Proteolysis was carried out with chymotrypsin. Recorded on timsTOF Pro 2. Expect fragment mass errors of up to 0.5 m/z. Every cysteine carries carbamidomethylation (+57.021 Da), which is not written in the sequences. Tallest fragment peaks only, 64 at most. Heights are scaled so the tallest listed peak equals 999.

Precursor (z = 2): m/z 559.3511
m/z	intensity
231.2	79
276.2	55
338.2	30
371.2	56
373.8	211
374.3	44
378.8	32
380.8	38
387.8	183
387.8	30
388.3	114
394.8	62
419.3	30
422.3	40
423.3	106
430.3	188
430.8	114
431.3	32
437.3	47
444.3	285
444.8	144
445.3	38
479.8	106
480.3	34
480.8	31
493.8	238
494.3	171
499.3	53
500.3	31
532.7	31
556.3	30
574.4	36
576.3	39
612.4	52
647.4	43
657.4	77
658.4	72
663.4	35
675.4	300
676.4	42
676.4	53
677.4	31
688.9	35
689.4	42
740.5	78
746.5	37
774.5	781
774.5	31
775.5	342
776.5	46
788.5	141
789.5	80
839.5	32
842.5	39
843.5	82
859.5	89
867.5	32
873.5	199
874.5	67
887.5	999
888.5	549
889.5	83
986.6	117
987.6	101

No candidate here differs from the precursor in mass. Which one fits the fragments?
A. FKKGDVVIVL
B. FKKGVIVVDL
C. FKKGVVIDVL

Option A, FKKGDVVIVL.

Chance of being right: 0.99
Annotated peaks: 231.2 = y(2) | 842.5 = y(8) | 276.2 = b(2) | 576.3 = b(5) | 675.4 = b(6) | 774.5 = b(7) | 387.8 = b(7)++ | 887.5 = b(8) | 986.6 = b(9) | 493.8 = b(9)++ | 444.3 = b(4)-NH3 | 647.4 = a(6) | 746.5 = a(7) | 859.5 = a(8) | 676.4 = b(6) 13C | 888.5 = b(8) 13C